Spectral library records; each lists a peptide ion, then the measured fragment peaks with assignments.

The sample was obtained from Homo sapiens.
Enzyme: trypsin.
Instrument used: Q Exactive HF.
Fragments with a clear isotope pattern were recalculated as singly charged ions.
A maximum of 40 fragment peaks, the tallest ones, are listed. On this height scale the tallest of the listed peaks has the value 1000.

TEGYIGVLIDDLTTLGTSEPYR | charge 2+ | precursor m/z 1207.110
[175.1190] 151 (y1)
[187.0720] 73 (EG internal)
[203.1022] 75 (a2)
[231.0961] 293 (b2)
[270.1804] 107 (IGV internal)
[288.1175] 502 (b3)
[383.2592] 69
[418.2053] 119 (y3-NH3)
[423.1855] 389 (a4)
[426.3321] 72
[435.2339] 465 (y3)
[451.1833] 227 (b4)
[536.2689] 82 (a5)
[546.2549] 118 (b5-H2O)
[564.2689] 81 (b5)
[592.2463] 73
[603.2727] 99 (b6-H2O)
[651.3073] 131 (y5)
[692.3653] 82
[702.3447] 71 (b7-H2O)
[720.3849] 107
[720.5177] 116
[809.3722] 416 (y7)
[922.4624] 171 (y8)
[1023.5003] 178 (y9)
[1124.5497] 332 (y10)
[1237.6268] 318 (y11)
[1352.6522] 456 (y12)
[1467.6935] 579 (y13)
[1468.6707] 337
[1469.6979] 75
[1580.7750] 692 (y14)
[1582.7518] 128
[1693.8667] 1000 (y15)
[1792.9381] 109 (y16)
[1849.9650] 424 (b18)
[1850.9426] 397
[1851.9174] 89
[1964.0068] 87
[2224.8452] 92
Match probability: 99%